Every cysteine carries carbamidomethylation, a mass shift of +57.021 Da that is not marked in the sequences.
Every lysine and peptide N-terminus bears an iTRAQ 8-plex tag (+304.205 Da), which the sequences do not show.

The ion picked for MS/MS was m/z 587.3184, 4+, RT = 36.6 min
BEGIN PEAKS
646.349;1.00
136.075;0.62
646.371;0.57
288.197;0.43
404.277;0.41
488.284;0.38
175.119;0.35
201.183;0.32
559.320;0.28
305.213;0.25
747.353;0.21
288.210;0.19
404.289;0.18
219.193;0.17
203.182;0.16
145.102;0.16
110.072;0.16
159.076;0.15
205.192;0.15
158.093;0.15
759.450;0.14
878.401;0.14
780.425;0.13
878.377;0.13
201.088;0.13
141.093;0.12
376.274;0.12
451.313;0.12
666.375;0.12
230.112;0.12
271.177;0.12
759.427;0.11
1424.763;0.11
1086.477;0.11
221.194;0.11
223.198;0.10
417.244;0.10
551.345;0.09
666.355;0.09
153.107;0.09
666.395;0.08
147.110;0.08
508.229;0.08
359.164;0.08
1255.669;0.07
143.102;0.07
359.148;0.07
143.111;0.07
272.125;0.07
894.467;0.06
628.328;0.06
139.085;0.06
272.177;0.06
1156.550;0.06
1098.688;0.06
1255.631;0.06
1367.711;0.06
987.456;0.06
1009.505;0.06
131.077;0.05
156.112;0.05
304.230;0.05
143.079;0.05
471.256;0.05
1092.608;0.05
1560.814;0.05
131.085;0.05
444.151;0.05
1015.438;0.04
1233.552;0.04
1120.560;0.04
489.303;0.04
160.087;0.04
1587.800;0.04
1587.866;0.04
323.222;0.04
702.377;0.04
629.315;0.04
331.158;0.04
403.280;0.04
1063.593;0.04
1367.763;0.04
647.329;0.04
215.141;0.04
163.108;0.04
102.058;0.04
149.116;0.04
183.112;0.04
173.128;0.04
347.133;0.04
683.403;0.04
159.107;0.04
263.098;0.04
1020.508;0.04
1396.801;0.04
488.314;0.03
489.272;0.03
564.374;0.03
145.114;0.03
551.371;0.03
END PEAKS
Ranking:
  SGDLAARAAEQERQAAELR - more likely than not
Observed mass: 2345.244 Da
Assignments: {"y1-NH3": 158.093, "y1": 175.119, "y2-NH3": 271.177, "y2": 288.197, "whole tag": 305.213, "y3": 417.244, "y4-NH3": 471.256, "y4": 488.284, "y5": 559.320, "b14++": 894.467}

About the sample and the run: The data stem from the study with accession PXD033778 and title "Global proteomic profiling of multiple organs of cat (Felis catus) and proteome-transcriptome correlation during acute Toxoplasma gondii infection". Sampled organism(s): Felis catus. Conditions of this sample: time: 7 days post-infection. enzyme=trypsin. Data were collected on TripleTOF 5600.